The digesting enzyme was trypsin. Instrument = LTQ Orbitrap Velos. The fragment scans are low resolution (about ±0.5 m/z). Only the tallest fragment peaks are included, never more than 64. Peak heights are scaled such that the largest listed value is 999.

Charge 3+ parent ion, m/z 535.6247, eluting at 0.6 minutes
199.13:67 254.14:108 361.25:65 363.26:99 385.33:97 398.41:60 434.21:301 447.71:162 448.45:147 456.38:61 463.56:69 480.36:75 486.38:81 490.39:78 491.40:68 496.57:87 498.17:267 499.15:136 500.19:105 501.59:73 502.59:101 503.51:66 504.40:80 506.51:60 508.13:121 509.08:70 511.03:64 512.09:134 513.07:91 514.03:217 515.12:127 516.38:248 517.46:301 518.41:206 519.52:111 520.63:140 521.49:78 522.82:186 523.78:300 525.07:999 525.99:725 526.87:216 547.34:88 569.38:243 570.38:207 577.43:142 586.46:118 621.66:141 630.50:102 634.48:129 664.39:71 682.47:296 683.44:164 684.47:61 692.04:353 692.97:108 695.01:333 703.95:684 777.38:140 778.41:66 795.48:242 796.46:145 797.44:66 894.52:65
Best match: VVM(ox)EKPLGTSLATSR
Confidence: confident
Alternatives: n/a
Modified residues: oxidation on M3 | Calculated monoisotopic mass: 1603.8603 Da | Precursor mass error: -5.0 ppm | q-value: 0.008 | Neutral mass: 1603.852 Da
Assigned peaks:
| m/z | ion |
|---|---|
| 199.13 | b2 |
| 363.26 | y3 |
| 398.41 | b7-H2O^2 |
| 434.21 | y4 |
| 486.38 | b9^2 |
| 547.34 | y5 |
| 577.43 | b11-H2O^2 |
| 586.46 | b11^2 |
| 630.50 | y12^2 |
| 634.48 | y6 |
| 695.01 | y13-H2O^2 |
| 703.95 | y13^2 |
| 795.48 | b7-H2O |
| 796.46 | b7-H2O M+1 |